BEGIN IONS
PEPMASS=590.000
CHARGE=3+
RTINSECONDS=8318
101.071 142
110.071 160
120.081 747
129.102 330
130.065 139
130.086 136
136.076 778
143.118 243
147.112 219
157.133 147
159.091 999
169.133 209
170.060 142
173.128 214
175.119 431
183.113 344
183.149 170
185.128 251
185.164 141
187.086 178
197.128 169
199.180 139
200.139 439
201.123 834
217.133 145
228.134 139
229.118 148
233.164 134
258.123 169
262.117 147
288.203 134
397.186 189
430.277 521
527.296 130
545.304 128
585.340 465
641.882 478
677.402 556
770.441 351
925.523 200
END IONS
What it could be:
1. EVWALVQAGIRDGVVR, probability 0.90
Elemental formula: C79H130N24O22
Calculated mass: 1766.9792 Da
Source protein: Fatty acid synthase (FASN, P49327)
Protein's organism: Homo sapiens
Precursor neutral mass: 1766.978 Da
Residues whose order the peaks leave open: E1-V2, V6-R11, G13-V15
Ion assignments:
101.071: Q immonium
157.133: int AL-CO
159.091: W immonium
175.119: y1
185.128: int AL
200.139: int VQ-CO
201.123: a2
228.134: int VQ
229.118: b2
258.123: int WA
397.186: b3-H2O
430.277: y4
527.296: y5-H2O
545.304: y5
585.340: y11^2
641.882: y12^2
677.402: y13^2
770.441: y14^2
925.523: y9-NH3

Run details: The origin of the sample is Homo sapiens. Sample details: material: breast tumour tissue (FFPE) spiked with super-SILAC mix. Peptides were produced with trypsin as the protease. The experiment used HCD for fragmentation.